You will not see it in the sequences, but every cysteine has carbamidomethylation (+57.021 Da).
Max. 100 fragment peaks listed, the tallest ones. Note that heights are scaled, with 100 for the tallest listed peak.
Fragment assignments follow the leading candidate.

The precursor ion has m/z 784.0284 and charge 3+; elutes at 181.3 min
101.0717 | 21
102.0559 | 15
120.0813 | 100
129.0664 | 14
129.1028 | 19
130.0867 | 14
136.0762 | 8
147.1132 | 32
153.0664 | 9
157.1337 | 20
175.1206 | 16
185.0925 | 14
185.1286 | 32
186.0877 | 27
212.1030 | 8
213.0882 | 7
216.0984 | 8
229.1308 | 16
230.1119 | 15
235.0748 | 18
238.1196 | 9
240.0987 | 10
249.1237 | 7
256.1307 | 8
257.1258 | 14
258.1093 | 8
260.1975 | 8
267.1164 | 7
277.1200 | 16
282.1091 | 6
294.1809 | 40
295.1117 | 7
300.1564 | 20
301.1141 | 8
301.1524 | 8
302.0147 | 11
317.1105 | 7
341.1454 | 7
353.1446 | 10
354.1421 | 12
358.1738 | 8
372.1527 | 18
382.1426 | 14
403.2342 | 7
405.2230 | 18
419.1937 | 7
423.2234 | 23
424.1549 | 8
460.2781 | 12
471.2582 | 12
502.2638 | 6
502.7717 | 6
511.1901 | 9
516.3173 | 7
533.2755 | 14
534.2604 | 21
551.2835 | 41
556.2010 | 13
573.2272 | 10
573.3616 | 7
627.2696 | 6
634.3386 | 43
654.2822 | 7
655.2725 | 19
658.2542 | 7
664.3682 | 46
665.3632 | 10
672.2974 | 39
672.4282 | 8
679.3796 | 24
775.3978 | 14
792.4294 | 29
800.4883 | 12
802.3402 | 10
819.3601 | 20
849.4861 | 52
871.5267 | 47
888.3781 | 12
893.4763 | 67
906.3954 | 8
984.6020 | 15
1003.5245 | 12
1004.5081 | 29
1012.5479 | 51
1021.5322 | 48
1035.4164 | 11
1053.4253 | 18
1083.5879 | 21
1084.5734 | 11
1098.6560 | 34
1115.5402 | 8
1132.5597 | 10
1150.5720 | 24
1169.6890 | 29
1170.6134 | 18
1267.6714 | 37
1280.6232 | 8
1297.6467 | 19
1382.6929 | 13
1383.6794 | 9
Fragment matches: y1 +K (147.1132), y2 +F (294.1809), y3 +E (423.2234), y4 +Q (551.2835), y5 +I (664.3682), y6 +Q (792.4294), y7 +T (893.4763), y8 +Q (1021.5322), y9 +E (1150.5720), y10 +F (1297.6467), b2 +AG (129.0664), b3 +G (186.0877), b4 +A (257.1258), b5 +N(deam) (372.1527), b7 +SN (573.2272), b8 +V (672.2974), b9 +F (819.3601), b10 +S (906.3954), b11 +M(ox) (1053.4253), y1-H2O (129.1028), y1-NH3 (130.0867), y4-H2O (533.2755), y4-NH3 (534.2604), y6-NH3 (775.3978), y8-H2O (1003.5245), y8-NH3 (1004.5081), y8-H2O++ (502.2638), y9-H2O (1132.5597), y10-NH3 (1280.6232), b5-H2O (354.1421), b7-NH3 (556.2010), b8-H2O (654.2822), b8-NH3 (655.2725), b9-NH3 (802.3402), b10-H2O (888.3781), b11-H2O (1035.4164), a2 (101.0717), a4 (229.1308), QT-H2O internal (212.1030), QT internal (230.1119), SM(ox) internal (235.0748), EQ-H2O internal (240.0987), FE-CO internal (249.1237), EQ internal (258.1093), M(ox)F-CO internal (267.1164), FE internal (277.1200), M(ox)F internal (295.1117), GGAN(deam) internal (301.1141), SNV internal (301.1524), N(deam)SN internal (317.1105), QTQ internal (358.1738), FSM(ox) internal (382.1426), M(ox)FE internal (424.1549), QTQI internal (471.2582), SM(ox)FE internal (511.1901), immonium E (102.0559), immonium F (120.0813)
Proposed sequence: AGGAN(deam)SNVFSM(ox)FEQTQIQEFK (0.95)
PTMs: deamidation on N5 and oxidation on M11
Formula: C102H152N26O36S
Monoisotopic mass: 2349.0583 Da
Mass error: +2.1 ppm
Explained intensity: 60%
From protein: Myosin regulatory light chain 2, ventricular/cardiac muscle isoform (MYL2, P10916)
Protein's organism: Homo sapiens
Observed mass: 2349.063 Da

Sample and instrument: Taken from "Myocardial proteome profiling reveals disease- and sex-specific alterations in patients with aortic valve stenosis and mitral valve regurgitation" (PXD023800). Sample species: Homo sapiens. The sample: run type: pooled QC; method: Q Exactive HF-X, label-free data-dependent acquisition, unfractionated. The peptides result from digestion with trypsin. Precursor fragmentation: HCD.